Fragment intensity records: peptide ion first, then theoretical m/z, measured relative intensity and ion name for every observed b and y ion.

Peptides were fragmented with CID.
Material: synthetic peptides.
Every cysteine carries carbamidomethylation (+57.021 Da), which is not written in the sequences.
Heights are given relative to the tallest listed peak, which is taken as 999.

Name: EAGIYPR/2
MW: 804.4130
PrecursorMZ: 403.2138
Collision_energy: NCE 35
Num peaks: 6
201.087 20 b2
272.172 230 y2
303.174 40 y5++
371.193 40 b4
435.235 999 y3
605.341 60 y5

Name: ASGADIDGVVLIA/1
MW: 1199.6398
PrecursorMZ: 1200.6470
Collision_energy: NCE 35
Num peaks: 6
515.246 20 b6
630.273 20 b7
786.363 130 b9
885.431 230 b10
998.515 519 b11
1111.599 999 b12

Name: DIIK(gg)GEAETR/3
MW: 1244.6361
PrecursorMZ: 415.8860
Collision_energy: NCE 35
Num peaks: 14
229.118 170 b2
238.627 20 y4++
276.167 20 y2
292.674 20 b4++
331.659 40 y6++
342.202 40 b3
385.706 20 b6++
405.209 30 y3
452.728 220 y7++
476.246 70 y4
509.270 999 y8++
565.812 10 y9++
584.340 20 b4
662.310 20 y6

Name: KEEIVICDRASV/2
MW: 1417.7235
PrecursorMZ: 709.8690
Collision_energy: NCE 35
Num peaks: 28
258.145 120 b2
276.155 20 y3
354.161 50 y6++
356.716 40 b6++
387.187 60 b3
432.257 360 y4
436.731 10 b7++
494.244 10 b8++
500.271 160 b4
516.779 10 y9++
547.283 150 y5
572.295 170 b9++
581.300 90 y10++
599.340 370 b5
607.814 310 b10++
645.822 40 y11++
651.330 500 b11++
712.424 10 b6
820.398 999 y7
872.455 70 b7
919.467 969 y8
987.482 170 b8
1032.551 300 y9
1143.583 40 b9
1161.593 360 y10
1214.620 10 b10
1290.636 380 y11
1301.652 20 b11

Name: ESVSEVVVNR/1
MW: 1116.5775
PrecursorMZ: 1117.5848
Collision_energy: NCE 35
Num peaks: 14
316.150 40 b3
388.230 40 y3
403.182 20 b4
487.299 80 y4
532.225 40 b5
586.367 629 y5
631.293 60 b6
715.410 70 y6
730.362 50 b7
802.442 90 y7
829.430 20 b8
901.510 100 y8
943.473 20 b9
988.542 999 y9

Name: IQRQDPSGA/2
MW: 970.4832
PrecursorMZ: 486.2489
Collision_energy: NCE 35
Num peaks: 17
147.076 20 y2
234.108 60 y3
242.150 130 b2
331.161 699 y4
369.698 10 b6++
398.251 60 b3
413.214 460 b7++
429.707 50 y8++
441.725 609 b8++
446.188 120 y5
526.310 110 b4
574.247 10 y6
641.337 999 b5
730.348 440 y7
738.389 50 b6
825.421 80 b7
858.406 30 y8

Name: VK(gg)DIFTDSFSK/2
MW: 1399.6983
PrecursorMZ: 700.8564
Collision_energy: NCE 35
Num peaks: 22
234.145 30 y2
342.214 140 b2
381.213 30 y3
457.241 140 b3
468.245 190 y4
472.740 10 y8++
570.325 140 b4
583.272 90 y5
584.288 20 b9++
627.804 10 b10++
651.322 360 y10++
684.320 250 y6
717.393 70 b5
818.441 50 b6
831.388 509 y7
933.468 110 b7
944.472 290 y8
1020.500 30 b8
1059.499 999 y9
1167.568 50 b9
1254.600 40 b10
1301.637 10 y10

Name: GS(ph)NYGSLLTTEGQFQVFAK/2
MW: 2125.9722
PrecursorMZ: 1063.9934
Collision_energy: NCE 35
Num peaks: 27
365.218 190 y3
464.287 110 y4
592.345 100 y5
646.187 10 b6
739.414 250 y6
741.404 50 y13++
759.271 20 b7
813.430 20 y15++
867.472 90 y7
872.355 40 b8
894.962 100 y16++
924.494 729 y8
951.983 60 y17++
1035.483 100 y18++
1053.536 240 y9
1154.584 529 y10
1203.493 10 b11
1255.632 999 y11
1260.514 20 b12
1368.716 529 y12
1388.573 30 b13
1481.800 130 y13
1535.641 50 b14
1568.832 90 y14
1625.853 110 y15
1663.700 30 b15
1762.768 30 b16

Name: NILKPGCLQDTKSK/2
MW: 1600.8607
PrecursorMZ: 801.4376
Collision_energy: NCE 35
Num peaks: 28
228.134 10 b2
234.145 10 y2
341.218 170 b3
362.240 10 y3
463.287 100 y4
469.313 20 b4
512.784 20 b9++
567.285 70 y10++
578.314 30 y5
623.388 50 b6
631.332 140 y11++
684.869 20 b12++
687.874 160 y12++
706.373 30 y6
728.385 90 b13++
744.416 40 y13++
783.418 240 b7
819.457 10 y7
896.502 10 b8
979.488 10 y8
1024.561 20 b9
1036.509 30 y9
1133.562 999 y10
1139.588 160 b10
1240.635 30 b11
1261.657 90 y11
1368.730 40 b12
1374.741 40 y12

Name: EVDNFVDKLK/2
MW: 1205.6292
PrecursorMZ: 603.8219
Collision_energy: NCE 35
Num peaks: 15
260.197 420 y2
375.231 10 y6++
388.292 30 y3
432.253 20 y7++
458.188 20 b4
474.227 190 b8++
489.766 10 y8++
503.319 999 y4
530.769 20 b9++
539.301 50 y9++
704.325 470 b6
819.352 50 b7
947.447 559 b8
1060.531 589 b9
1077.594 10 y9

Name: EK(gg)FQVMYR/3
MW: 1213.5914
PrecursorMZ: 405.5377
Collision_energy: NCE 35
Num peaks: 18
175.119 20 y1
235.115 170 y3++
260.132 50 b3++
284.649 180 y4++
324.161 80 b4++
338.182 380 y2
348.679 60 y5++
372.188 20 b2
373.695 240 b5++
422.213 40 y6++
439.215 60 b6++
469.223 999 y3
519.256 30 b3
520.747 10 b7++
543.282 10 y7++
568.291 490 y4
647.315 60 b4
746.383 40 b5